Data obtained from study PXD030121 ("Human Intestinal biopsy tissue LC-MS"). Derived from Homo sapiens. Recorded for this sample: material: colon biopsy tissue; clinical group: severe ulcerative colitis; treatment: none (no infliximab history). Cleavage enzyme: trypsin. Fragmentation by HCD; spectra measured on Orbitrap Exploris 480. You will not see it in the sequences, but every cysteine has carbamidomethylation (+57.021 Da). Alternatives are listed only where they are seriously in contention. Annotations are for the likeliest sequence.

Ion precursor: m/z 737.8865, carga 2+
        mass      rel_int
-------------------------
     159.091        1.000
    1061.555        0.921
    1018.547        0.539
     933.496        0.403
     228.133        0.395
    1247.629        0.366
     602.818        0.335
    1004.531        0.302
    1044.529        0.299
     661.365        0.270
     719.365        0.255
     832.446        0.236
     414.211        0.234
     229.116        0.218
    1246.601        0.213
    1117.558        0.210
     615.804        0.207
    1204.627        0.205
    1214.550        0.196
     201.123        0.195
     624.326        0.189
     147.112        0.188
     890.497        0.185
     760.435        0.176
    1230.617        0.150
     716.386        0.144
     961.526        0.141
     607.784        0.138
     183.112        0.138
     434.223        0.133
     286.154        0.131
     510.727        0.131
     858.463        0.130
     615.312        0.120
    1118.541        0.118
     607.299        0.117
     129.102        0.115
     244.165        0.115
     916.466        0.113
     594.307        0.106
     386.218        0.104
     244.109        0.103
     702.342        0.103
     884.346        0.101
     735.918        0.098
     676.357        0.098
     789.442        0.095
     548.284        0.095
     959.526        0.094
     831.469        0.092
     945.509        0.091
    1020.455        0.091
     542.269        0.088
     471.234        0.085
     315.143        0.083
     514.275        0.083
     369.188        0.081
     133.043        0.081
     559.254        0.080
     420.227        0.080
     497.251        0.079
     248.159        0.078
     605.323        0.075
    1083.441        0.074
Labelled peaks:
147.112 y(1)
248.159 y(2)
434.223 y(4)
605.323 y(5)
719.365 y(6)
832.446 y(7)
933.496 y(8)
1004.531 y(9)
1061.555 y(10)
1247.629 y(11)
624.326 y(11)^2
228.133 b(3)
414.211 b(4)
471.234 b(5)
542.269 b(6)
129.102 y(1)-H2O
702.342 y(6)-NH3
916.466 y(8)-NH3
1044.529 y(10)-NH3
615.312 y(11)-H2O^2
615.804 y(11)-NH3^2
386.218 a(4)
514.275 a(6)
244.109 internal WG
286.154 internal VW
315.143 internal WGA
159.091 immonium W
Peptide call: GAVWGATLNK(+43.01)DATK [90%]
PTMs: carbamylation on K10
Molecular formula: C64H103N19O21
Mass error: +0.6 ppm
Explained intensity: 54%
Taxon: Homo sapiens
Neutral mass: 1473.758 Da
Stretches of unproven order: G1-V3, D11-A12